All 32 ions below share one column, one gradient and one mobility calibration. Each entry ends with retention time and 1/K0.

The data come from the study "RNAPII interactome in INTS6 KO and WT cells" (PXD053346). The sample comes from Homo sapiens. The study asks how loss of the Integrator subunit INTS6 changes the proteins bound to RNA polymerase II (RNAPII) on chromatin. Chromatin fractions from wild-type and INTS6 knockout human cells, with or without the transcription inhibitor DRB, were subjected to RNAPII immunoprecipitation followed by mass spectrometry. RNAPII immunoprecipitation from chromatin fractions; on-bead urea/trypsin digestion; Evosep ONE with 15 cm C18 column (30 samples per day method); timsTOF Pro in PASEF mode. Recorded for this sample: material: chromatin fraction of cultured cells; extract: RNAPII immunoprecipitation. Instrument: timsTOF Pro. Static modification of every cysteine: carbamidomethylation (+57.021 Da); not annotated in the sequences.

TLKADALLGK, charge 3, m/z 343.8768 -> 1/K0 0.717, RT 17.8 min
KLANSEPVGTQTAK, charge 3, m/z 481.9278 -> 1/K0 0.738, RT 8.0 min
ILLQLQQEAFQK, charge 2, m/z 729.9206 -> 1/K0 1.033, RT 30.1 min
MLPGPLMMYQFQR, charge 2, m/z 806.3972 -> 1/K0 1.030, RT 39.0 min
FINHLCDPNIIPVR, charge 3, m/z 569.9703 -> 1/K0 0.906, RT 27.5 min
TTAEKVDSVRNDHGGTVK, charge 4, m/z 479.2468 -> 1/K0 0.774, RT 7.1 min
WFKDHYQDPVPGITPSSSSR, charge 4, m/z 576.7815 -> 1/K0 0.899, RT 22.4 min
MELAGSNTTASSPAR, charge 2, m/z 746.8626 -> 1/K0 0.965, RT 13.7 min
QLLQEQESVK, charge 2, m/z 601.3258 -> 1/K0 0.902, RT 14.6 min
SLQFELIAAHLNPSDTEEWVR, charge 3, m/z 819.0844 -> 1/K0 0.955, RT 39.9 min
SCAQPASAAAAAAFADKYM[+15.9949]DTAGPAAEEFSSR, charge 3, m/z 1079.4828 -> 1/K0 1.074, RT 29.6 min
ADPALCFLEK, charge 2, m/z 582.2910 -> 1/K0 0.871, RT 29.9 min
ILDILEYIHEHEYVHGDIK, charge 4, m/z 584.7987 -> 1/K0 0.841, RT 34.9 min
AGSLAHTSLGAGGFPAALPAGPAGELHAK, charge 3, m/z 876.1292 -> 1/K0 1.011, RT 27.8 min
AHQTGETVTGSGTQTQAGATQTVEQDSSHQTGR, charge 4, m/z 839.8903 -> 1/K0 0.971, RT 12.0 min
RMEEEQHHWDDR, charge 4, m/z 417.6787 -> 1/K0 0.713, RT 7.7 min
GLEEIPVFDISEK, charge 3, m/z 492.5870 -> 1/K0 0.774, RT 36.4 min
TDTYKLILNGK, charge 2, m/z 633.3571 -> 1/K0 0.960, RT 20.7 min
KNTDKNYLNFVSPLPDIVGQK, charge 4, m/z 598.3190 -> 1/K0 0.866, RT 32.2 min
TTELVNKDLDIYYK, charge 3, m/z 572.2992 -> 1/K0 0.814, RT 24.5 min
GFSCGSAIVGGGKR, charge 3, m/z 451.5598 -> 1/K0 0.788, RT 13.9 min
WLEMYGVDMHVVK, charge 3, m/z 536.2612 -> 1/K0 0.844, RT 31.4 min
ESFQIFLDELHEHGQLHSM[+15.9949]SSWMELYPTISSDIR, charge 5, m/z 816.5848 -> 1/K0 0.870, RT 41.8 min
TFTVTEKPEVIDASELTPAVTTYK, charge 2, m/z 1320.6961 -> 1/K0 1.366, RT 30.8 min
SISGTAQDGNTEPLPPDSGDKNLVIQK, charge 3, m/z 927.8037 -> 1/K0 0.983, RT 20.9 min
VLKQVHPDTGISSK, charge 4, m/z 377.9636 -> 1/K0 0.738, RT 9.7 min
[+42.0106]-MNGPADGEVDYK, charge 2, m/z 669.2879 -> 1/K0 0.926, RT 20.8 min
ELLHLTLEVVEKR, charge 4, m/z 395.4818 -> 1/K0 0.774, RT 29.3 min
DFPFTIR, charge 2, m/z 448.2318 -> 1/K0 0.784, RT 33.1 min
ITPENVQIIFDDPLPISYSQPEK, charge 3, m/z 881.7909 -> 1/K0 0.926, RT 42.1 min
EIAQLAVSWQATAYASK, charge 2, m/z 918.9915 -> 1/K0 1.101, RT 32.7 min
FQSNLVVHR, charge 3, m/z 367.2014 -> 1/K0 0.699, RT 14.4 min